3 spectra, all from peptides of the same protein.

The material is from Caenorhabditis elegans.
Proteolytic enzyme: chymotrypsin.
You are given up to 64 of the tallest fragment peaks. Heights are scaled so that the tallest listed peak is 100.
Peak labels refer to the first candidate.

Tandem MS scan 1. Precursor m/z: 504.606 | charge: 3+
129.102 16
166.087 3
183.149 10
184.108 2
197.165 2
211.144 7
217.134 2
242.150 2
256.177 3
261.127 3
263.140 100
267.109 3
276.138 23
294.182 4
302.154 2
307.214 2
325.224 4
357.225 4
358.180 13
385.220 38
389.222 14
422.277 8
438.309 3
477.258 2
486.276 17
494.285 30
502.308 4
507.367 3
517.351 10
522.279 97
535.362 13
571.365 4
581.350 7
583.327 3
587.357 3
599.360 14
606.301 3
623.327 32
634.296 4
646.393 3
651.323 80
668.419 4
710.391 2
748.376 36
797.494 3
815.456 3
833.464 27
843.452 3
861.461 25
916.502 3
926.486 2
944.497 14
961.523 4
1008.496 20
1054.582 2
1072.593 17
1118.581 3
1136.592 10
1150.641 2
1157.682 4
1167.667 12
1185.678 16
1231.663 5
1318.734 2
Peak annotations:
y1 166.087
int(PI-CO) 183.149
b3-H2O²⁺ 184.108
int(PI) 211.144
b2 256.177
int(IM(ox)) 261.127
y2 263.140
int(EH) 267.109
int(M(ox)K) 276.138
a3 357.225
int(PIM(ox)) 358.180
b3 385.220
int(IM(ox)K) 389.222
int(PIM(ox)K) 486.276
a4 494.285
int(IM(ox)KI) 502.308
b4 522.279
y5-CH4SO 587.357
int(PIM(ox)KI) 599.360
a5 623.327
b5-NH3 634.296
b5 651.323
b6 748.376
y7-CH4SO 797.494
a7 833.464
b7-H2O 843.452
b7 861.461
b8-CH4SO 944.497
b8 1008.496
b9-CH4SO 1072.593
b9-H2O 1118.581
b9 1136.592
b10-CH4SO 1185.678
b10-H2O 1231.663
Peptide matches:
#1 RVEHEPIM(ox)KIPF 99%

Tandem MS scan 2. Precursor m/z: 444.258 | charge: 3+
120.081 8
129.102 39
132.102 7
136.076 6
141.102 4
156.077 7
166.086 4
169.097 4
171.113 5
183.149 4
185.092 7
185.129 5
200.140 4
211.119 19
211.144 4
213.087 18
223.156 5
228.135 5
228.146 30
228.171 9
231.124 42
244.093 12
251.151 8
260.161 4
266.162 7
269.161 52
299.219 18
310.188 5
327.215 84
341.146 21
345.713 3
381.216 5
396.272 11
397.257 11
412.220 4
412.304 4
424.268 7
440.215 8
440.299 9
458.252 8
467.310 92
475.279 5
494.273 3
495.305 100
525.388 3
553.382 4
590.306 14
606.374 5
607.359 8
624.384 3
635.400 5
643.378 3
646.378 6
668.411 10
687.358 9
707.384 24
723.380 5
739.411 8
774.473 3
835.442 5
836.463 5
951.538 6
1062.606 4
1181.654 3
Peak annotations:
y1 132.102
int(PA-CO) 141.102
int(PA) 169.097
int(PD-CO) 185.092
int(QV-CO) 200.140
b2-NH3 211.119
int(PD) 213.087
int(QV) 228.135
b2 228.146
int(VK) 228.171
int(DQ) 244.093
y2-H2O 251.151
int(KH) 266.162
y2 269.161
a3 299.219
b3-NH3 310.188
b3 327.215
int(PDQ) 341.146
a4 396.272
y3 397.257
b4 424.268
int(PDQV) 440.215
a5 467.310
y9-NH3²⁺ 494.273
b5 495.305
y5-NH3 607.359
y5 624.384
b7 707.384
y6 739.411
b8 835.442
y7 836.463
b10 1062.606
b11-H2O 1181.654
Peptide matches:
#1 ARVPAPDQVKHL 99%

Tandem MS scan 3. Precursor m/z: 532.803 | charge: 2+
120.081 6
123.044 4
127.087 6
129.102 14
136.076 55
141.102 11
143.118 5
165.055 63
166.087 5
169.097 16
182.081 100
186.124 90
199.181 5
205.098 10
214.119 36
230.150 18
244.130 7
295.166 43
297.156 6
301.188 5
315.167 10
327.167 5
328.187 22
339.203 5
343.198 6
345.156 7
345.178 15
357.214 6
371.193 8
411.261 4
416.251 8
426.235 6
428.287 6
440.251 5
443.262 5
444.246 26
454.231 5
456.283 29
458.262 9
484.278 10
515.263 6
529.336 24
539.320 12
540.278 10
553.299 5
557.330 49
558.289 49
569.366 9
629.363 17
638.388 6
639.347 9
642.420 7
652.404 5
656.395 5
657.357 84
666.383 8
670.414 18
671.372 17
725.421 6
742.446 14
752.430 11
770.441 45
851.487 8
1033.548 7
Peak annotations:
imm Y 136.076
y1 182.081
a2 186.124
b2 214.119
int(TK) 230.150
int(KD) 244.130
y2 295.166
b3-H2O 297.156
b3 315.167
int(TKD-H2O) 327.167
int(DVI) 328.187
int(KDV) 343.198
int(TKD) 345.178
b4-NH3 426.235
b4 443.262
int(VTKD) 444.246
int(KDVI) 456.283
b5-H2O 540.278
b5 558.289
a6 629.363
b6-H2O 639.347
b6 657.357
a7 742.446
b7-H2O 752.430
b7 770.441
y7 851.487
Peptide matches:
#1 NVTKDVILY 99%

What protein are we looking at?
Mitochondrial import inner membrane translocase subunit Tim21 (CELE_F32A11.1, O62198).

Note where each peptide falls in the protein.
RVEHEPIMKIPF (97-108), ARVPAPDQVKHL (189-200), NVTKDVILY (265-273).

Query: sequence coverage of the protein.
33 of 319 residues (10%).